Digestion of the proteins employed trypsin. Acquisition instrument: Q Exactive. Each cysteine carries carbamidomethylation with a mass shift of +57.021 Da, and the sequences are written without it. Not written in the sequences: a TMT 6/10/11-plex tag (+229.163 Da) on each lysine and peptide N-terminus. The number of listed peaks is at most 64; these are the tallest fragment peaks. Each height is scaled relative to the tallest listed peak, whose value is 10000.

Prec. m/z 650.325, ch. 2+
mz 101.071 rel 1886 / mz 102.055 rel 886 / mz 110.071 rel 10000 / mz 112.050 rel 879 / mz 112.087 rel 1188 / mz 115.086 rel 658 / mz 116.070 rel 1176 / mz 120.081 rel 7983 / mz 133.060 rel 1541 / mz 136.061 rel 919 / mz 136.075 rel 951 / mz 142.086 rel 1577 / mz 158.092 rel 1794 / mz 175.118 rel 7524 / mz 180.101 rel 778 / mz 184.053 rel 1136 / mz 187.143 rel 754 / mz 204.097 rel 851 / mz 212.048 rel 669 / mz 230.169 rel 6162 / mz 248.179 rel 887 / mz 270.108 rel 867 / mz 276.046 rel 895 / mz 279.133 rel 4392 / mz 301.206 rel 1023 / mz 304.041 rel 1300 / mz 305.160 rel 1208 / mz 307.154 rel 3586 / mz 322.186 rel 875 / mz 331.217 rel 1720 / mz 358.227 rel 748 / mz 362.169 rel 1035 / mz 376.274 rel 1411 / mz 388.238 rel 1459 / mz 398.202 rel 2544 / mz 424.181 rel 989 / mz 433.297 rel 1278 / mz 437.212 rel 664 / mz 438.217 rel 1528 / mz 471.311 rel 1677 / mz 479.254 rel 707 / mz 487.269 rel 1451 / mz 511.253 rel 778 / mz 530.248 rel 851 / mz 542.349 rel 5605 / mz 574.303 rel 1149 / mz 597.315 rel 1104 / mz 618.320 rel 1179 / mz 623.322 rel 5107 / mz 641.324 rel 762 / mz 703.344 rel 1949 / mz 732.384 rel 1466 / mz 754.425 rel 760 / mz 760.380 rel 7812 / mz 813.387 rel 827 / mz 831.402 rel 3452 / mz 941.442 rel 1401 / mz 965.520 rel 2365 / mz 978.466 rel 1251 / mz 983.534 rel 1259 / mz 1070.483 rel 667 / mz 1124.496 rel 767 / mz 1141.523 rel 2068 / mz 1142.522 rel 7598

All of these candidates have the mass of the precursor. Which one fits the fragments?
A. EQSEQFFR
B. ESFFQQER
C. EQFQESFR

The answer is A.

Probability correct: 90%
Peak assignments: imm Q (101.071) | imm E (102.055) | imm R-NH3 (112.087) | imm F (120.081) | y1-NH3 (158.092) | y1 (175.118) | whole tag (230.169) | y2-NH3 (305.160) | y2 (322.186) | a1 (331.217) | b2 (487.269) | b3 (574.303) | y4 (597.315) | precursor-H2O²⁺ (641.324) | b4 (703.344) | y6 (813.387) | b5 (831.402) | y7 (941.442) | b6 (978.466)